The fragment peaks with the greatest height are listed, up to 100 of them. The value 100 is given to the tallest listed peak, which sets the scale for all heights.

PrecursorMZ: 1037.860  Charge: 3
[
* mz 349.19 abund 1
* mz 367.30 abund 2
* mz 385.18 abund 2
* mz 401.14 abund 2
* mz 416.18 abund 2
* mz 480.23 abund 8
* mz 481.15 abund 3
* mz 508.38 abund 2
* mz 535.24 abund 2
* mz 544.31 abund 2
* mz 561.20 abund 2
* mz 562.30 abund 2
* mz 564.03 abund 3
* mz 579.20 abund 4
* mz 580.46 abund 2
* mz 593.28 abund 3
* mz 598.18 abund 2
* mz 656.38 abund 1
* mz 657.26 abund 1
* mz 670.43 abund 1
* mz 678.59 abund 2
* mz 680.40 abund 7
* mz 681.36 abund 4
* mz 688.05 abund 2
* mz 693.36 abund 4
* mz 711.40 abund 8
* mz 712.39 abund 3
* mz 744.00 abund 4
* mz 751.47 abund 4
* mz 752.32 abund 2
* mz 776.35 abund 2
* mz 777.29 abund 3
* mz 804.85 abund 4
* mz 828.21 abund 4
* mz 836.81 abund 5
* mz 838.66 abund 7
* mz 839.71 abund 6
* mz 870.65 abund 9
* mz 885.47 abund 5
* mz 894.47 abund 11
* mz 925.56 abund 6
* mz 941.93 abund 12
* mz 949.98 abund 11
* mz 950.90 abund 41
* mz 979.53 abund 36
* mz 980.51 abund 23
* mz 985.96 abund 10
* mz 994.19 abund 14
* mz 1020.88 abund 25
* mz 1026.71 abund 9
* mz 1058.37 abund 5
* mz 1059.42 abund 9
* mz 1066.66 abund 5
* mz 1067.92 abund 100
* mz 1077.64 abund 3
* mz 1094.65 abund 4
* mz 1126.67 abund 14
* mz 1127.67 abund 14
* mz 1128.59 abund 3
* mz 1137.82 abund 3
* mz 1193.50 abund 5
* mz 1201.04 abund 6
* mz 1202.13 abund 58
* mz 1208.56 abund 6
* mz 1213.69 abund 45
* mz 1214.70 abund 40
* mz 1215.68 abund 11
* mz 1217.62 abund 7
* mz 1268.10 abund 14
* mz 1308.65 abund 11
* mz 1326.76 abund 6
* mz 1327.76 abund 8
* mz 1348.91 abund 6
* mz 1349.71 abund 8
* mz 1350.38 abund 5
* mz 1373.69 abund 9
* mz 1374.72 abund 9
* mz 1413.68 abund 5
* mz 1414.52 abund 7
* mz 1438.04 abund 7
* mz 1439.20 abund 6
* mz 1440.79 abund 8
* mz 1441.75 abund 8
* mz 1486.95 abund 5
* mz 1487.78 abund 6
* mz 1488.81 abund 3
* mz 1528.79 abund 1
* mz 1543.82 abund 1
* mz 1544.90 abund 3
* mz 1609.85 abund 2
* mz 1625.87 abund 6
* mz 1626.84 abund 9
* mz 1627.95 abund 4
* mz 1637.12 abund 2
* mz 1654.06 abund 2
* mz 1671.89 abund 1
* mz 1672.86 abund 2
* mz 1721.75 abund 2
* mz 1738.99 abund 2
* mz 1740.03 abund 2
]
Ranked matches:
1) TGQEYK[+4.0251]PGNPPAEIGQNISSNSSASILESK[+4.0251], 0.99
Formula: C131H203[2H]8N37O50 | Explained intensity: 41% | Cleavages seen: 19 of 29 | Protein match: Bifunctional glutamate/proline--tRNA ligase (EPRS1, P07814) | Protein's organism: Homo sapiens | Neutral mass: 3110.558 Da
Peak annotations: y12 = 1213.69 | y12 isotope = 1214.70 | b9 = 979.53 | b9 isotope = 980.51 | y11 = 1126.67 | y13-H2O = 1308.65 | b18++ = 949.98 | b13 = 1373.69 | b13 isotope = 1374.72 | b10-NH3 = 1059.42 | y14 isotope = 1441.75 | y14 = 1440.79 | b6 = 711.40 | y4 = 480.23 | y8 = 838.66 | y6 = 680.40 | b28++ = 1438.04 | y13 = 1326.76 | y16 = 1625.87 | y9 = 925.56 | y26++ = 1348.91 | b14 isotope = 1487.78 | b14 = 1486.95 | y7 = 751.47 | b5 = 579.20 | b6-H2O = 693.36 | b14++ = 744.00 | y11++ = 564.03 | b6 isotope = 712.39 | b22++ = 1137.82 | y4 isotope = 481.15 | y5 = 593.28 | b5-H2O = 561.20 | y7 isotope = 752.32 | y17 isotope = 1740.03 | b4 = 416.18 | y17 = 1738.99 | y3 = 367.30 | b15 = 1543.82 | b16 = 1671.89

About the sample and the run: Sample organism: Homo sapiens. Conditions of this sample: strain: Flp-In T-REx 293; material: cells; time: 3 h induction. Enzyme used for proteolysis: trypsin. The mass spectrometer used for acquisition was LTQ Orbitrap Elite. Fragment m/z values are accurate only to about 0.5.